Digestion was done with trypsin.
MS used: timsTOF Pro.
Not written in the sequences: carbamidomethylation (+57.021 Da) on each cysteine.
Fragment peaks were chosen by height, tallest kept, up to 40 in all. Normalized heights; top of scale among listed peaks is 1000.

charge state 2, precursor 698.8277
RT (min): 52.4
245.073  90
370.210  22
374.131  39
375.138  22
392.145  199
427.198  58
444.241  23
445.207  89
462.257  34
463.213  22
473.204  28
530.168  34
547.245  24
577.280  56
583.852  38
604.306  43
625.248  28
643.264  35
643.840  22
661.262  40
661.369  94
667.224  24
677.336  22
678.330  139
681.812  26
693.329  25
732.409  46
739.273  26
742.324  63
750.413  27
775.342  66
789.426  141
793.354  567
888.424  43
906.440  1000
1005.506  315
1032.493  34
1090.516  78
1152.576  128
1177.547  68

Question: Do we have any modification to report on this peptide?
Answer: The answer is no.

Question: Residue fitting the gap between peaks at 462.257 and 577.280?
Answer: Measured gap 115.023 versus residue mass 115.027: a match to aspartate (D).

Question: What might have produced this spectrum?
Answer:
1. EDFVLDTDESVK - confident, 99%

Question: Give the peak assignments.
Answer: 245.073 is b2; 374.131 is b3-H2O; 392.145 is b3; 444.241 is y4-H2O; 445.207 is y8-NH3^2+; 462.257 is y4; 473.204 is b4-H2O; 577.280 is y5; 604.306 is b5; 678.330 is y6; 775.342 is y7-H2O; 793.354 is y7; 888.424 is y8-H2O; 906.440 is y8; 1005.506 is y9; 1152.576 is y10

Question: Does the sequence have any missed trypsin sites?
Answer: No missed sites.

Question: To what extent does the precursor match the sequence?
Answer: Since the calculated m/z is 698.8276, the error works out to +0.2 ppm.

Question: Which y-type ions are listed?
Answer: y4, y5, y6, y7, y8, y9 and y10.

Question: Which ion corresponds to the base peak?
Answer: The peak at m/z 906.440 is assigned to y8, which represents the last 8 residues (LDTDESVK), charge 1+.